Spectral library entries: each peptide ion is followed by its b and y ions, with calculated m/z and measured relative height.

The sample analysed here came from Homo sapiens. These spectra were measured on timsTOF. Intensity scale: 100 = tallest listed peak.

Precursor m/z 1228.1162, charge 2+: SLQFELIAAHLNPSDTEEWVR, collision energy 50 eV
460.267 (89) [y3+]
819.400 (73) [y6+]
1223.678 (100) [b11+]
1337.721 (71) [b12+]
1624.771 (49) [y14+]

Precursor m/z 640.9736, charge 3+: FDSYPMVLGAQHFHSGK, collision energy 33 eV
263.103 (29) [b2+]
350.135 (64) [b3+]
428.225 (37) [y4+]
456.228 (61) [y8++]
484.738 (50) [y9++]
541.281 (91) [y10++]
575.294 (24) [y5+]
590.815 (64) [y11++]
656.335 (18) [y12++]
704.861 (84) [y13++]
712.353 (34) [y6+]
747.348 (51) [b13++]
786.393 (56) [y14++]
829.909 (100) [y15++]
840.411 (51) [y7+]
887.422 (71) [y16++]
887.904 (49) [b16++]
911.448 (74) [y8+]
968.470 (25) [y9+]
1081.502 (42) [b10+]
1081.554 (69) [y10+]
1180.622 (30) [y11+]
1311.663 (52) [y12+]

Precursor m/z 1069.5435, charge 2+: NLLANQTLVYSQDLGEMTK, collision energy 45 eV
341.218 (72) [b3+]
379.201 (67) [y3+]
508.244 (56) [y4+]
526.298 (72) [b5+]
565.265 (50) [y5+]
654.357 (62) [b6+]
678.349 (42) [y6+]
755.405 (88) [b7+]
793.376 (40) [y7+]
868.489 (100) [b8+]
921.435 (77) [y8+]
967.557 (42) [b9+]
1008.467 (90) [y9+]
1130.620 (46) [b10+]
1171.530 (19) [y10+]
1270.598 (49) [y11+]
1383.682 (40) [y12+]

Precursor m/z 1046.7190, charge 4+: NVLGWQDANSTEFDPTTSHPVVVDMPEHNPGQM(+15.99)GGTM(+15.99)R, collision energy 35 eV
384.224 (53) [b4+]
570.303 (52) [b5+]
787.829 (70) [y14++]
998.469 (43) [b9+]
1042.472 (78) [y19++]
1080.456 (57) [y10+]
1305.609 (100) [b24++]

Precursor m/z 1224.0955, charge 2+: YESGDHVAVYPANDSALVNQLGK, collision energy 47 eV
559.320 (100) [y5+]
788.321 (66) [b7+]
859.358 (41) [b8+]
1121.490 (94) [b10+]
1489.765 (51) [y14+]

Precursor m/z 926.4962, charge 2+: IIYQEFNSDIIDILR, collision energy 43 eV
227.175 (62) [b2+]
288.203 (99) [y2+]
390.239 (34) [b3+]
401.287 (33) [y3+]
516.314 (87) [y4+]
518.297 (100) [b4+]
629.398 (66) [y5+]
647.340 (71) [b5+]
742.482 (70) [y6+]
794.408 (82) [b6+]
857.509 (60) [y7+]
908.451 (40) [b7+]
944.541 (57) [y8+]
995.483 (18) [b8+]
1058.584 (49) [y9+]
1110.510 (27) [b9+]
1205.652 (98) [y10+]
1223.594 (30) [b10+]
1334.695 (28) [y11+]
1336.678 (33) [b11+]
1462.754 (38) [y12+]
1625.817 (17) [y13+]
1677.873 (24) [b14+]

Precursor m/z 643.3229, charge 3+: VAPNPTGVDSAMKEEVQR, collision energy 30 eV
402.246 (29) [y3+]
539.271 (39) [y9++]
660.331 (13) [y5+]
699.340 (25) [b14++]
725.354 (44) [y13++]
773.880 (100) [y14++]
788.426 (31) [y6+]
830.902 (25) [y15++]
879.428 (94) [y16++]
919.467 (21) [y7+]
990.504 (18) [y8+]
1192.563 (25) [y10+]
1291.631 (16) [y11+]
1449.700 (34) [y13+]

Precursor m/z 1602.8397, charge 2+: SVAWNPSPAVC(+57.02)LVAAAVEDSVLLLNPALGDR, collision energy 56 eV
558.267 (54) [b5+]
628.341 (100) [y6+]
742.384 (66) [y7+]
968.552 (86) [y9+]
1169.541 (53) [b11+]

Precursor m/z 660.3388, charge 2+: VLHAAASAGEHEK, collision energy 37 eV
350.219 (59) [b3+]
413.214 (71) [y3+]
492.293 (71) [b5+]
563.330 (67) [b6+]
599.278 (88) [y5+]
670.315 (90) [y6+]
757.348 (59) [y7+]
828.385 (39) [y8+]
899.422 (100) [y9+]
907.463 (63) [b10+]
970.459 (95) [y10+]

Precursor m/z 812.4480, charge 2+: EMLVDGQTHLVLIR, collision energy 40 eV
261.090 (78) [b2+]
374.174 (55) [b3+]
401.287 (100) [y3+]
473.243 (49) [b4+]
500.355 (45) [y4+]
588.270 (43) [b5+]
613.440 (59) [y5+]
645.291 (41) [b6+]
750.498 (68) [y6+]
851.546 (25) [y7+]
979.605 (24) [y8+]
1011.456 (57) [b9+]
1036.626 (27) [y9+]
1124.541 (26) [b10+]
1151.653 (33) [y10+]
1223.609 (24) [b11+]
1250.722 (22) [y11+]
1336.693 (36) [b12+]

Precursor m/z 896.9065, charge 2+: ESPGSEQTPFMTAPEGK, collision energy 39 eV
430.230 (76) [y4+]
501.267 (100) [y5+]
587.231 (40) [b6+]
602.314 (50) [y6+]
733.355 (28) [y7+]
977.476 (31) [y9+]
1060.458 (28) [b10+]
1078.524 (56) [y10+]
1335.625 (31) [y12+]

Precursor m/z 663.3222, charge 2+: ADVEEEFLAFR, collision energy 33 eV
286.140 (40) [b3+]
322.187 (67) [y2+]
393.224 (49) [y3+]
415.182 (100) [b4+]
506.309 (40) [y4+]
544.225 (38) [b5+]
653.377 (93) [y5+]
673.268 (22) [b6+]
782.420 (58) [y6+]
820.336 (39) [b7+]
911.462 (65) [y7+]
933.420 (29) [b8+]
1004.457 (51) [b9+]
1040.505 (96) [y8+]
1139.573 (48) [y9+]
1254.600 (45) [y10+]

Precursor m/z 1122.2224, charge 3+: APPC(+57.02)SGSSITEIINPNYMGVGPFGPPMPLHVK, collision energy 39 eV
383.240 (16) [y3+]
426.181 (40) [b4+]
459.765 (76) [y8++]
513.213 (16) [b5+]
570.234 (35) [b6+]
593.377 (37) [y5+]
610.336 (47) [y11++]
638.847 (100) [y12++]
657.266 (43) [b7+]
688.381 (37) [y13++]
716.892 (45) [y14++]
782.412 (31) [y15++]
857.382 (28) [b9+]
863.944 (35) [y16++]
918.523 (19) [y8+]
958.430 (31) [b10+]
969.492 (22) [y18++]
1087.472 (72) [b11+]
1122.613 (13) [y10+]
1219.666 (14) [y11+]
1254.643 (24) [y23++]
1276.687 (32) [y12+]
1313.641 (31) [b13+]
1354.701 (12) [y25++]
1426.727 (33) [y27++]
1524.736 (19) [b15+]
1563.817 (18) [y15+]
1598.785 (29) [y30++]
1609.777 (16) [b31++]